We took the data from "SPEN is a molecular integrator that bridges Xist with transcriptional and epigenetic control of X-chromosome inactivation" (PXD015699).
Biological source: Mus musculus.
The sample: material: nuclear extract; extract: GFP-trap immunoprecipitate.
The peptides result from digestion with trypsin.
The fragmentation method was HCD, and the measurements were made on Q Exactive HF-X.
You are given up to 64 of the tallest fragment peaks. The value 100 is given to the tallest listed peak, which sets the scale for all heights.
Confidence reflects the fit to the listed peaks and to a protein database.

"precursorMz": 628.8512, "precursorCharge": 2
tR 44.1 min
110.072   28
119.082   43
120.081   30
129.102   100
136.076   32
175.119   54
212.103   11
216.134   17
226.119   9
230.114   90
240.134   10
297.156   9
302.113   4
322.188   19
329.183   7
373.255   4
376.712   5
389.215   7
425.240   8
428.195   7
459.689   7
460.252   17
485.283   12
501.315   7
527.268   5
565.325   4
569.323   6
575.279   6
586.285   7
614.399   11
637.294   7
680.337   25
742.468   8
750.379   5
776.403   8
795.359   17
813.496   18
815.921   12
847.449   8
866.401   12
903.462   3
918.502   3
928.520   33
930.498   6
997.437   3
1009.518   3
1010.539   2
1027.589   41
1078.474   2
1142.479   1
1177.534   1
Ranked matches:
1. TQVDAQLQVVR (prob. 99%)
Modified residues: none; Chemical formula: C53H93N17O18; Calculated mass: 1255.6884 Da; Mass error: -0.5 ppm; Matched intensity: 36%; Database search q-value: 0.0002; Protein's organism: Mus musculus
Peak identities:
110.072   28 "?"
119.082   43 "?"
120.081   30 "?"
129.102   100 "?"
136.076   32 "?"
175.119   54 "y1"
212.103   11 "b2-H2O"
216.134   17 "?"
226.119   9 "?"
230.114   90 "b2"
240.134   10 "?"
297.156   9 "?"
302.113   4 "?"
322.188   19 "?"
329.183   7 "b3"
373.255   4 "y3"
376.712   5 "?"
389.215   7 "?"
425.240   8 "?"
428.195   7 "?"
459.689   7 "?"
460.252   17 "?"
485.283   12 "?"
501.315   7 "y4"
527.268   5 "?"
565.325   4 "?"
569.323   6 "y10-H2O^2+"
575.279   6 "?"
586.285   7 "?"
614.399   11 "y5"
637.294   7 "?"
680.337   25 "?"
742.468   8 "?"
750.379   5 "?"
776.403   8 "?"
795.359   17 "?"
813.496   18 "y7"
815.921   12 "?"
847.449   8 "?"
866.401   12 "?"
903.462   3 "?"
918.502   3 "?"
928.520   33 "y8"
930.498   6 "?"
997.437   3 "?"
1009.518   3 "?"
1010.539   2 "?"
1027.589   41 "y9"
1078.474   2 "?"
1142.479   1 "?"
1177.534   1 "?"